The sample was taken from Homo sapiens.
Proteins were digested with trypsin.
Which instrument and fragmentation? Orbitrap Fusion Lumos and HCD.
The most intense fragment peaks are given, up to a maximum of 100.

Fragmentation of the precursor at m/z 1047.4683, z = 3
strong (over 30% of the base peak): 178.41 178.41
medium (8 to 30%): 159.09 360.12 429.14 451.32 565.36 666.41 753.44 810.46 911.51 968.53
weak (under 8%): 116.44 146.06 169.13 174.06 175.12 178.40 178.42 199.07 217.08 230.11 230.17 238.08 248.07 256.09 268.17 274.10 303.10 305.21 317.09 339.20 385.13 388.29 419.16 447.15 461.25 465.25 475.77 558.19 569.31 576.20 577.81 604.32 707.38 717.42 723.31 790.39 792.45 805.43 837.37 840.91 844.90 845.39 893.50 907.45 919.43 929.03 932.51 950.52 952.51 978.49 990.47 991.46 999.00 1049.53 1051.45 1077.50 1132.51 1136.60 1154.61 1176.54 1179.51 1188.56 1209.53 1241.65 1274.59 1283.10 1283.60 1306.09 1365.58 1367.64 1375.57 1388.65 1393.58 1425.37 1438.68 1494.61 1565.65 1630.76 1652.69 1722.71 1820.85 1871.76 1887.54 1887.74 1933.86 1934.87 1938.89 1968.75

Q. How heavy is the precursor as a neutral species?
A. 3139.383 Da = 3 × (m/z − 1.00728).

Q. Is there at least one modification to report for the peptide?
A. Yes. To be listed: acetylation on the N-terminus, carbamidomethylation on C17 and a TMTpro tag on K27.

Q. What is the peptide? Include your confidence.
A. [+42.0106]-MEGSEPVAAHQGEEASC[+57.0215]SSWGTGSTNK[+304.2071], 99%

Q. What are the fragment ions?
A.
m/z 146.06: a1
m/z 159.09: immonium W
m/z 174.06: b1
m/z 256.09: int. EGS-H2O
m/z 268.17: int. PVA
m/z 274.10: int. EGS
m/z 303.10: b2
m/z 305.21: whole tag
m/z 339.20: int. PVAA
m/z 360.12: b3
m/z 419.16: a4
m/z 429.14: b4-H2O
m/z 447.15: b4
m/z 451.32: y1
m/z 475.77: y7-H2O++
m/z 558.19: b5-H2O
m/z 565.36: y2
m/z 576.20: b5
m/z 577.81: y8++
m/z 604.32: int. PVAAHQ
m/z 666.41: y3
m/z 753.44: y4
m/z 792.45: y5-H2O
m/z 810.46: y5
m/z 893.50: y6-H2O
m/z 911.51: y6
m/z 950.52: y7-H2O
m/z 968.53: y7
m/z 1051.45: b10
m/z 1136.60: y8-H2O
m/z 1154.61: y8
m/z 1179.51: b11
m/z 1241.65: y9
m/z 1274.59: y22-NH3++
m/z 1283.10: y22++
m/z 1283.60: y22++ iso1
m/z 1365.58: b13
m/z 1494.61: b14
m/z 1565.65: b15
m/z 1652.69: b16